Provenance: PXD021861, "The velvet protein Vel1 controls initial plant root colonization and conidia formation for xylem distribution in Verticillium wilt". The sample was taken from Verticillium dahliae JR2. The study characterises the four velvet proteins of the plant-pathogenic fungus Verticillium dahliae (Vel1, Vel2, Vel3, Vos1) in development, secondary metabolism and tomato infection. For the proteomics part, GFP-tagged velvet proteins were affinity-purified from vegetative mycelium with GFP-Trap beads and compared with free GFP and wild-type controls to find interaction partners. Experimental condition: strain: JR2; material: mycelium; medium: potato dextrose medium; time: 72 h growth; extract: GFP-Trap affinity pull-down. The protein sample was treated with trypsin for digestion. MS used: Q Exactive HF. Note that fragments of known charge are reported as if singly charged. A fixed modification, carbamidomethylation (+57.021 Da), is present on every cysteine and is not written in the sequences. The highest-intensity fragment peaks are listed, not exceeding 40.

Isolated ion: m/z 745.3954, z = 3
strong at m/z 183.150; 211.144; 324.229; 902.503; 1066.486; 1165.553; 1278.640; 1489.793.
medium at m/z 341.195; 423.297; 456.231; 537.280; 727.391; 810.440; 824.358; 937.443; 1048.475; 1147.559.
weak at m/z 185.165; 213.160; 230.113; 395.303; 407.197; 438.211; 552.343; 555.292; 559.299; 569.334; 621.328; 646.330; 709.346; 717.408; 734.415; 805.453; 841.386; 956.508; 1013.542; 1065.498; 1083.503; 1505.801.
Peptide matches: {"SPTGLLSATQFTQPALTLMEK": "90%"}
Chemical formula: C99H164N24O32S; Precursor error: -0.9 ppm; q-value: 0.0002
Peak assignments: 902.503: y8; 810.440: b9-H2O; 956.508: b10; 569.334: b6; 621.328: y5; 734.415: y6; 1013.542: y9-NH3; 805.453: y7; 407.197: y3